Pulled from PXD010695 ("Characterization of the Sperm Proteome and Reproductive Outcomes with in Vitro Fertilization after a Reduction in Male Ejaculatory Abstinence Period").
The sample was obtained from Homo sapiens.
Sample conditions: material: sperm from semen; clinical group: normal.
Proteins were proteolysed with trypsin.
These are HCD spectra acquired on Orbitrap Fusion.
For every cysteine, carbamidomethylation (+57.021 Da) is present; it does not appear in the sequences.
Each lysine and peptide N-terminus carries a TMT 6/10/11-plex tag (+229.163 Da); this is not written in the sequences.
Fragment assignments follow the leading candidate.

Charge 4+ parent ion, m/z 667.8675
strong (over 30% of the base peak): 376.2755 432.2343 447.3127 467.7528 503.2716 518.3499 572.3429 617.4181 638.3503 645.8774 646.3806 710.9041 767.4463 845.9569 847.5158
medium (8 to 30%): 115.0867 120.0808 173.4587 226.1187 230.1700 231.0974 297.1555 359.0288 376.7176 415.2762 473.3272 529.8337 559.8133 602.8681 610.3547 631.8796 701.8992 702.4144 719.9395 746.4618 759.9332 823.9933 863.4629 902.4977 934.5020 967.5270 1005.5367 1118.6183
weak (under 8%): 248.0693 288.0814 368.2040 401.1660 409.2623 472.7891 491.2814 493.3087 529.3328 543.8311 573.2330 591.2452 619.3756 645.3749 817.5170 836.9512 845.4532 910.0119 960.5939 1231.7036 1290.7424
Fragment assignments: 376.2755 is y1 +K; 447.3127 is y2 +A; 518.3499 is y3 +A; 617.4181 is y4 +V; 746.4618 is y5 +E; 847.5158 is y6 +T; 960.5939 is y7 +I; 967.5270 is y16 2+; 491.2814 is b3 +GFG; 638.3503 is b4 +F; 863.4629 is b6 +PQ; 934.5020 is b7 +A; 1005.5367 is b8 +A; 1118.6183 is b9 +L; 1231.7036 is b10 +I; 845.4532 is b6-H2O; 610.3547 is a4; 297.1555 is internal PQA; 120.0808 is imm(F); 230.1700 is cleaved tag
ID: GFGFPQAALITESCITEVAAK
Confidence: 99%
Mods: only the fixed ones; Precursor error: +2.3 ppm; Matched intensity: 38%; Bonds covered: 15 of 20; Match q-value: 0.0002; Organism: Homo sapiens; Order taken from the database: G1-G3, T11-C14